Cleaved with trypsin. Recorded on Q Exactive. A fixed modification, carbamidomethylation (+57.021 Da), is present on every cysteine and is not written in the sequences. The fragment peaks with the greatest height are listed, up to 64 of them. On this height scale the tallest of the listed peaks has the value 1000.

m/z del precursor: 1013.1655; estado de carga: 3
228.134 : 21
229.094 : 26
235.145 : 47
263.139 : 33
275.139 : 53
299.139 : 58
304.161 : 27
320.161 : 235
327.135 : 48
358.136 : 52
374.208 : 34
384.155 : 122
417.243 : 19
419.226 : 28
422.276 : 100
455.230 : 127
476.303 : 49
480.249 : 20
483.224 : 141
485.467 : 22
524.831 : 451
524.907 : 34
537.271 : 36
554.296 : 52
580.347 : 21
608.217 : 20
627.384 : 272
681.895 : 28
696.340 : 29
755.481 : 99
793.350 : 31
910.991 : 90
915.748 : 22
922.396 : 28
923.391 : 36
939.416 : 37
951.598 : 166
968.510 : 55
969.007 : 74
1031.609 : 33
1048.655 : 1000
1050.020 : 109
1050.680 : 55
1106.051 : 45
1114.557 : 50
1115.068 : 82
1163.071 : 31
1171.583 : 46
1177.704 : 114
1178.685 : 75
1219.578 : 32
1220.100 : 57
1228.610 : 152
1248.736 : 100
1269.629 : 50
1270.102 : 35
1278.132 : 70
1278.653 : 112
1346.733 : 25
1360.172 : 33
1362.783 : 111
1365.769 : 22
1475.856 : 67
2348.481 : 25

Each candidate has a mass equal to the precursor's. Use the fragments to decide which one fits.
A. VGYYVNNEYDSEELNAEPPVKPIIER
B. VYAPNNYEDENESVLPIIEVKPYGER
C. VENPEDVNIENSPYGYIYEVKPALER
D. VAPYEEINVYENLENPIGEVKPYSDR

Answer: A
Matched b and y fragment ions: 24 for A, 2 for B, 2 for C and 0 for D.

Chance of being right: 0.99
Fragment annotation:
mz,ion
1048.66,y9
524.83,y9 2+
627.38,y5
320.16,b3
951.60,y8
1228.61,y21 2+
483.22,b4
455.23,a4
384.16,int GYY
1177.70,y10
1362.78,y12
1050.02,y18 2+
1248.74,y11
422.28,int PPVK
755.48,y6
910.99,y16 2+
1115.07,y19 2+ isotope
969.01,y17 2+ isotope
1278.13,y22 2+
1475.86,y13
299.14,int YY-CO
1220.10,y21-NH3 2+
968.51,y17 2+
358.14,int NNE
1114.56,y19 2+
1269.63,y22-NH3 2+
476.30,y8 2+
327.14,int YY
235.15,int YV-CO
1171.58,y20 2+
1106.05,y19-NH3 2+
939.42,b8
263.14,int YV
1031.61,y9-NH3
1219.58,y21-H2O 2+
1163.07,y20-NH3 2+
793.35,b7-NH3
696.34,b6
922.40,b8-NH3
681.90,y12 2+
304.16,y2
229.09,int NN
228.13,int LN
580.35,y10-H2O 2+
417.24,y3